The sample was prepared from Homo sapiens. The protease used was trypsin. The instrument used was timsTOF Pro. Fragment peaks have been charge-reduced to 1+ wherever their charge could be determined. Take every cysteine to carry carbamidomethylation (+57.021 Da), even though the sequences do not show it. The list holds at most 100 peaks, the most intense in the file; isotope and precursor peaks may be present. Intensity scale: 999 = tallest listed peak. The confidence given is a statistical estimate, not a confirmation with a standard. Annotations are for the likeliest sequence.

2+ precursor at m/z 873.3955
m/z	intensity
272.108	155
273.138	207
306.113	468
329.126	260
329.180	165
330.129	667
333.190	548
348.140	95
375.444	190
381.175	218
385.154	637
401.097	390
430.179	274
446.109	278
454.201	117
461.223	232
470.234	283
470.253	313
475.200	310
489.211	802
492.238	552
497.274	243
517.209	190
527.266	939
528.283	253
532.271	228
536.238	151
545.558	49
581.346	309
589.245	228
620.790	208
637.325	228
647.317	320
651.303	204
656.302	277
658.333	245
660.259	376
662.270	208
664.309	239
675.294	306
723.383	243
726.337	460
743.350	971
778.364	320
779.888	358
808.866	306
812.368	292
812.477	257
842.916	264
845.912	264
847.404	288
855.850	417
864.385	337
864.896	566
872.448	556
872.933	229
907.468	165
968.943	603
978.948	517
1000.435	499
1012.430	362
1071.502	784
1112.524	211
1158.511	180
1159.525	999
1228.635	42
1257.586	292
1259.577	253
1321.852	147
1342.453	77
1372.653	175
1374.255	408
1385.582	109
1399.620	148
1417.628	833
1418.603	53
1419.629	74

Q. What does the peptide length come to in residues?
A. 15 residues.

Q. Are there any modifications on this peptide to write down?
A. None.

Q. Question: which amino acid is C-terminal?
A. K, that is, lysine.

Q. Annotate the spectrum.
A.
329.18 → b3
333.19 → y2
470.25 → y3
489.21 → b4
527.27 → y4
536.24 → y9++
620.79 → y11-NH3++
656.30 → y5
743.35 → y6
864.39 → p-H2O++
864.90 → p-NH3++
1000.44 → y8
1071.50 → y9
1158.51 → y10
1257.59 → y11
1399.62 → y12-H2O
1417.63 → y12

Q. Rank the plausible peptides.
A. SQLCVSAEQSEGHWK
Certainty: confident
Competing matches: none found